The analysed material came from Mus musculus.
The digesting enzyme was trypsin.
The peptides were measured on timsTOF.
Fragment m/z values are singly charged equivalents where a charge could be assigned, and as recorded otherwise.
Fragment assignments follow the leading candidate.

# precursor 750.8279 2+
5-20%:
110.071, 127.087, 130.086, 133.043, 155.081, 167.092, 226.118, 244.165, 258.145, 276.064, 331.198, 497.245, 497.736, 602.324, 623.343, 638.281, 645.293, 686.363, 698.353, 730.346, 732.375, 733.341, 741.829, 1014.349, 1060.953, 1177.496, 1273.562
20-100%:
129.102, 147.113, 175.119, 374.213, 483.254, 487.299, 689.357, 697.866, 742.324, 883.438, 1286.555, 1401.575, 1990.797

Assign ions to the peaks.
mz,ion
175.119,y(1) +R
374.213,y(3) +AQ
487.299,y(4) +I
602.324,y(5) +D
689.357,y(6) +S
883.438,y(7) +H[+57.0215]
1286.555,y(10) +C[+57.0215]DQ
1401.575,y(11) +D
1014.349,b(8)
497.245,y(8)-18(2+)
497.736,y(8)-17(2+)
741.829,p-18(2+)
276.064,int. DC[+57.0215]
110.071,imm. H
133.043,imm. C(cam)

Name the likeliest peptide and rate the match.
{"VDC[+57.0215]DQH[+57.0215]SDIAQR": "90%"}

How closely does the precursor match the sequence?
The deviation from the calculated m/z of 750.8284 is -0.7 ppm.

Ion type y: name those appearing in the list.
y1, y3, y4, y5, y6, y7, y10 and y11.

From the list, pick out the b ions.
b8.

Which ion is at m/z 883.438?
Ion: y(7). m/z: 883.438. Corresponds to the last 7 residues (HSDIAQR), charge 1+.